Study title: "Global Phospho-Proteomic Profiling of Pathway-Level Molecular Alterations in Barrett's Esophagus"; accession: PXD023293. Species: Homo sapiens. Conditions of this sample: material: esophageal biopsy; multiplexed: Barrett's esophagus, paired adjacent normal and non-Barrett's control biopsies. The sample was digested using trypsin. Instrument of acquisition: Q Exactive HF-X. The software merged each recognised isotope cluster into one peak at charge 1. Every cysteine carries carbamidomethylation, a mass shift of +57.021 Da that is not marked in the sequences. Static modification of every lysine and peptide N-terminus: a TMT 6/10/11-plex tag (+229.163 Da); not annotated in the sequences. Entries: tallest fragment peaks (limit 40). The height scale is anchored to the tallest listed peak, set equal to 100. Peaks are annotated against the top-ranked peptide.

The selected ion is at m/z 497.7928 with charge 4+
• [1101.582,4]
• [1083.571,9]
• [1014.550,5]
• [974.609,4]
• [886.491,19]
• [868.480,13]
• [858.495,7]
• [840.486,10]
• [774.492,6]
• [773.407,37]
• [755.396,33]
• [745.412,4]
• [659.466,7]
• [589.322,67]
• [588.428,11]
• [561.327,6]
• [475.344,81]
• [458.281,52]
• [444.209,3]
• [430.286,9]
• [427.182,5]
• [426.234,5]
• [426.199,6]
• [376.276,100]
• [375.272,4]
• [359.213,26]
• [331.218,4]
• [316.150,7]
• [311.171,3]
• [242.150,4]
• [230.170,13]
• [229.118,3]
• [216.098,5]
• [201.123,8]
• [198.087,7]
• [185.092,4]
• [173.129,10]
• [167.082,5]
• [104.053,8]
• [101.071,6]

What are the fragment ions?
376.276	y1+ +K
475.344	y2+ +V
588.428	y3+ +L
659.466	y4+ +A
774.492	y5+ +D
974.609	y7+ +SL
359.213	b1+ +E
458.281	b2+ +V
589.322	b3+ +M
773.407	b5+ +PS
886.491	b6+ +I
1014.550	b7+ +Q
1101.582	b8+ +S
755.396	b5-H2O+
868.480	b6-H2O+
1083.571	b8-H2O+
331.218	a1+
430.286	a2+
561.327	a3+
745.412	a5+
858.495	a6+
167.082	internal PS-H2O
173.129	internal SI-CO
185.092	internal PS
198.087	internal QS-H2O
201.123	internal SI
216.098	internal QS
229.118	internal LD
242.150	internal IQ
316.150	internal SLD
426.234	internal PSIQ
444.209	internal QSLD
101.071	imm(Q)
104.053	imm(M)
230.170	tag ion

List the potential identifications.
1) EVMPSIQSLDALVK: 0.99

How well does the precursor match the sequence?
The calculated m/z is 497.7930, so the error is -0.4 ppm.